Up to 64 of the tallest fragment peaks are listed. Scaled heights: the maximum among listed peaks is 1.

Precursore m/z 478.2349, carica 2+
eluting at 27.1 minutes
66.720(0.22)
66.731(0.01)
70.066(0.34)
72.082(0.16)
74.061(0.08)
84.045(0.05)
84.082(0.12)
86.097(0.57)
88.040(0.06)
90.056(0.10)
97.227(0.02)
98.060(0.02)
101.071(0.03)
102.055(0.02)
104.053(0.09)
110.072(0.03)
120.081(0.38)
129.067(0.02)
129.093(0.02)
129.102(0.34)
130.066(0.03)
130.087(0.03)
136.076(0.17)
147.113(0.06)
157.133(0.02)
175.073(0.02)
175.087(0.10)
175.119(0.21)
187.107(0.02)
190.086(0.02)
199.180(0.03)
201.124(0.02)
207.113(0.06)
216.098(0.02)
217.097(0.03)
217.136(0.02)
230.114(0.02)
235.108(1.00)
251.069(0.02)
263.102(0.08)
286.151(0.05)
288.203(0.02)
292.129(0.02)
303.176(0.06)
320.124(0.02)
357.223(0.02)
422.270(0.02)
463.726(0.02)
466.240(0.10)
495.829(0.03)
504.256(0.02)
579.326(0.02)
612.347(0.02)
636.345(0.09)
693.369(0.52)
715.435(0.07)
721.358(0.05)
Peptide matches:
1. DFGGLYQR | 0.99
Mods: none | Elemental formula: C43H62N12O13 | Theoretical neutral mass: 954.4559 Da | Error: -0.7 ppm | Bond coverage: 6 of 7 | Source protein: ATP synthase gamma chain (atpG, Q1CX34) | Protein positions: 137-144 | Protein's organism: Myxococcus xanthus
Peak identities:
84.045 imm. Q-NH3
86.097 imm. L/I
88.040 a1
101.071 imm. Q
120.081 imm. F
136.076 imm. Y
175.119 y1
235.108 a2
263.102 b2
286.151 y2-NH3
292.129 a3
303.176 y2
320.124 b3
466.240 y3
579.326 y4
636.345 y5
693.369 y6

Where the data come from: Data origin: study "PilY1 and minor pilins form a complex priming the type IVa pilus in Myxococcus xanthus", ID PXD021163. Sample organism: Myxococcus xanthus DK 1622. Experimental condition: strain: DK1622 derivative. enzyme=trypsin. Data acquired on Q Exactive.